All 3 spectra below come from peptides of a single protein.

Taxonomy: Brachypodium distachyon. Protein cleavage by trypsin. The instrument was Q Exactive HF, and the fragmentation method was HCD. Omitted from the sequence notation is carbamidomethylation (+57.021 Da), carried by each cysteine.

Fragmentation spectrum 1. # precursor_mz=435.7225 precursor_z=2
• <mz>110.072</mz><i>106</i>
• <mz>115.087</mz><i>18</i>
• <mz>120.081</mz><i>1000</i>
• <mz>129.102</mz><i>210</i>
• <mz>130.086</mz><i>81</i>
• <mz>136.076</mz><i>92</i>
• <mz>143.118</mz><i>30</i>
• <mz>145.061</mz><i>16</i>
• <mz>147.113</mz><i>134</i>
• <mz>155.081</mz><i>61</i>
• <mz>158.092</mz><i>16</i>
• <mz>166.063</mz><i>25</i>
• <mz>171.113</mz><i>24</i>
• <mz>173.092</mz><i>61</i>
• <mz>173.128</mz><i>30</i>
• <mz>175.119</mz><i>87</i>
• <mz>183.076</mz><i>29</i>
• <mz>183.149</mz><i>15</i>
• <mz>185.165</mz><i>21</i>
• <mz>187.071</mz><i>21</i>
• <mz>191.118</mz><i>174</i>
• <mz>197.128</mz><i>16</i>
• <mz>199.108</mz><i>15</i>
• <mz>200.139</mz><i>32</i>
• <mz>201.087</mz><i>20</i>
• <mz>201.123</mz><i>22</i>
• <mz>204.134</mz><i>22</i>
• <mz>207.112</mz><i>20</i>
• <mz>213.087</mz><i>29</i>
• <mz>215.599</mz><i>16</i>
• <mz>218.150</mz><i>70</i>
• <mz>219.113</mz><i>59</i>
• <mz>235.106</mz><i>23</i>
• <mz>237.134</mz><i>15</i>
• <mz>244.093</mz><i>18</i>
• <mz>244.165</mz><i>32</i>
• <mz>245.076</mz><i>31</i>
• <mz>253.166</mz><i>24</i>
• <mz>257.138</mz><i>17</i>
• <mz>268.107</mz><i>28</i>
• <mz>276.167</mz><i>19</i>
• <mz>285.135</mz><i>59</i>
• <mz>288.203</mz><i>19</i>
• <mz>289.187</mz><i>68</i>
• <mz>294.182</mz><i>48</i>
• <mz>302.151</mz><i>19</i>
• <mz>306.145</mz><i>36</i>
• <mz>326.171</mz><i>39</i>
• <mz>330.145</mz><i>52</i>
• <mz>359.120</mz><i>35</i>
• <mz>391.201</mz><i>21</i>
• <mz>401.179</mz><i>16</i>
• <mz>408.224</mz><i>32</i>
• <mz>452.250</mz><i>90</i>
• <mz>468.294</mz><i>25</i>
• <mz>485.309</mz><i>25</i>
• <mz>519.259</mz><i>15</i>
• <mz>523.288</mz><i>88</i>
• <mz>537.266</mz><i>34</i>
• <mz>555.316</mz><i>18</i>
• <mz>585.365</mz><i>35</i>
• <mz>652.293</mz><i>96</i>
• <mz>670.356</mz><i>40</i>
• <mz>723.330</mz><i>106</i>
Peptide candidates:
#1 EAFAYAAK (confidence 99%)
Assigned peaks: y1 147.113, y2 218.150, y3 289.187, y4 452.250, y5 523.288, y6 670.356, b2 201.087, y1-H2O 129.102, y1-NH3 130.086, y2-H2O 200.139, y2-NH3 201.123, b2-H2O 183.076, b3-H2O 330.145, b4-H2O 401.179, a2 173.092, internal-AY-CO 207.112, internal-AY 235.106, internal-AYA 306.145, imm F 120.081, imm Y 136.076
Another precursor seems to contribute: FADENFK/2 at m/z 435.70, with b2 219.113, y2 294.182, y3 408.224, y4 537.266, y5 652.293, y6 723.330

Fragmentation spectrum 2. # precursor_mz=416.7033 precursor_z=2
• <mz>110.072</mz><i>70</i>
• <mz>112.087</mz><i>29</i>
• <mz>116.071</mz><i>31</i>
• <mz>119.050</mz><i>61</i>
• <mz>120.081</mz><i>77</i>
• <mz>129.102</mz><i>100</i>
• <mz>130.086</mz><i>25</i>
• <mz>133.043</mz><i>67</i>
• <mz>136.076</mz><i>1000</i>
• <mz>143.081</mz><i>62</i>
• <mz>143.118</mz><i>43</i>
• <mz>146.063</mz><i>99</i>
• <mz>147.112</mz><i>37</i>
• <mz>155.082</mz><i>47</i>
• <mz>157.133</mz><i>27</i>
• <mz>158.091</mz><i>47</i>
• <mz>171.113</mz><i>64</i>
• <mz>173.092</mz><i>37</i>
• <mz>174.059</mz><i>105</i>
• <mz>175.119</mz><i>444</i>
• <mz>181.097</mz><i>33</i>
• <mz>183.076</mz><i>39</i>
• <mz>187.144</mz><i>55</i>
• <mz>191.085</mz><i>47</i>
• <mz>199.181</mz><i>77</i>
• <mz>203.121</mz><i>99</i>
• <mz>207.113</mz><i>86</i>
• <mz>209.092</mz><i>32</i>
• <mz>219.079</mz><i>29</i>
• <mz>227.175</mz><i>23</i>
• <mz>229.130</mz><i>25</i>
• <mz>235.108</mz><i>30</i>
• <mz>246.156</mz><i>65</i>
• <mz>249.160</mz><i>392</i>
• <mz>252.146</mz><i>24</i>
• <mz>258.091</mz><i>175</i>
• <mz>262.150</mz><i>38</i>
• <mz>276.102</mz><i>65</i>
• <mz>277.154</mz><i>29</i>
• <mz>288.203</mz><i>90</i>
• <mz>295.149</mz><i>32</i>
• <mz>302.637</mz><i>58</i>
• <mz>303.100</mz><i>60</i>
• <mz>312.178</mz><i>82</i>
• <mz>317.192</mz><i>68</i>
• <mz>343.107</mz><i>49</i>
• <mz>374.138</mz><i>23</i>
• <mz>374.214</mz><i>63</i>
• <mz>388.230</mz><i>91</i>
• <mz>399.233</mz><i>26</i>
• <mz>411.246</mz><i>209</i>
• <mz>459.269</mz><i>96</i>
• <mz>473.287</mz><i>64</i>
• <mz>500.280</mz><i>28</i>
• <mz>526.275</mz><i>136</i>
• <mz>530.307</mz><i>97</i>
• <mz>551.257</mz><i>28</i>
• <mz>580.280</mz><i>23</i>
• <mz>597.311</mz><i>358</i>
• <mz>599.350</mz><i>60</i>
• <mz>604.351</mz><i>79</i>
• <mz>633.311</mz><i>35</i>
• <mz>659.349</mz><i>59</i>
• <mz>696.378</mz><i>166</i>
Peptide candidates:
#1 [Acetyl]-MEAAAAAR (confidence 99%)
Assigned peaks: y1 175.119, y2 246.156, y3 317.192, y4 388.230, y5 459.269, y6 530.307, y7 659.349, b1 174.059, b2 303.100, b3 374.138, y1-NH3 158.091, y2-NH3 229.130, a1 146.063, imm R-NH3 112.087

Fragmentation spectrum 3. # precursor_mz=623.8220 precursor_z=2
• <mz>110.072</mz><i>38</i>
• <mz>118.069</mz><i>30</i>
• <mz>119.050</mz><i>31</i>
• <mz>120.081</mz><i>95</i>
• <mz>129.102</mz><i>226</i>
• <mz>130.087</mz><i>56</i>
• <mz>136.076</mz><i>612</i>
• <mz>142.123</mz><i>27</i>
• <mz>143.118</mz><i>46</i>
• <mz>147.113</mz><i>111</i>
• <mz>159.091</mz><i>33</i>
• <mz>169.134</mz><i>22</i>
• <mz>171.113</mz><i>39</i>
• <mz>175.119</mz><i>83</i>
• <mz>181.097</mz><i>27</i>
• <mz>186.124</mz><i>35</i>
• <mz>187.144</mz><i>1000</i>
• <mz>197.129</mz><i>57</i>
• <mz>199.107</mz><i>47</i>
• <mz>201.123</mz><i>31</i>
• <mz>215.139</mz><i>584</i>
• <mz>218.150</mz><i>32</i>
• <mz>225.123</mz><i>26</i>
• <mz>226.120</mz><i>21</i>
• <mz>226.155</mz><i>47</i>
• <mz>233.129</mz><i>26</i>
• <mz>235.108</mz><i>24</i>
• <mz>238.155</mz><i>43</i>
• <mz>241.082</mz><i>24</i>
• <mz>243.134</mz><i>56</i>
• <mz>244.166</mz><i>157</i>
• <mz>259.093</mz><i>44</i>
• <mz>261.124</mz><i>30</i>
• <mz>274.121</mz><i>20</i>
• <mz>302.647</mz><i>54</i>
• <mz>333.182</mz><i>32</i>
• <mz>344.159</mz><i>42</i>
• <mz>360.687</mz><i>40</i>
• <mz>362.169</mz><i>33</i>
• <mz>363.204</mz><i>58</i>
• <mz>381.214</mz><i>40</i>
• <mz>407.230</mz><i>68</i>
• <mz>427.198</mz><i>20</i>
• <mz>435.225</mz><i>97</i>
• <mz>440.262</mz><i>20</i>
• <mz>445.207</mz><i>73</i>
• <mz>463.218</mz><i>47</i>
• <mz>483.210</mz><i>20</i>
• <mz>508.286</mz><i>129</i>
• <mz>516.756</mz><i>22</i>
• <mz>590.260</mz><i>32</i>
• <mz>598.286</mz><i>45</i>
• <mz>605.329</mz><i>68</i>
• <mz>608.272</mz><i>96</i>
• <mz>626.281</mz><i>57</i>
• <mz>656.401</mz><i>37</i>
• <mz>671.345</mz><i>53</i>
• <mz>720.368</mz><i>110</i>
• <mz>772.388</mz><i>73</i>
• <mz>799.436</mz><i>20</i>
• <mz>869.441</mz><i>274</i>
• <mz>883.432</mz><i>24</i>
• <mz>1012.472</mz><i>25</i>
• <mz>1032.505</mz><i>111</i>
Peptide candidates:
#1 TLYPTYTYPK (confidence 99%)
Assigned peaks: y1 147.113, y2 244.166, y3 407.230, y5 671.345, y6 772.388, y7 869.441, y7++ 435.225, y8 1032.505, y8++ 516.756, b2 215.139, y1-H2O 129.102, y1-NH3 130.087, y2-H2O 226.155, b2-H2O 197.129, a2 187.144, internal-PT-CO 171.113, internal-PT-H2O 181.097, internal-PT 199.107, internal-YP-CO 233.129, internal-YP 261.124, internal-YPT-H2O 344.159, internal-YPT 362.169, internal-PTYT 463.218, internal-PTYTY 626.281, imm Y 136.076

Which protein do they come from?
NAD-dependent epimerase/dehydratase domain-containing protein (LOC100822207, I1GX77).

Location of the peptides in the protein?
MEAAAAAR (1-8), EAFAYAAK (175-182), TLYPTYTYPK (270-279).

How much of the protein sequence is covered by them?
26 of 323 residues (8%).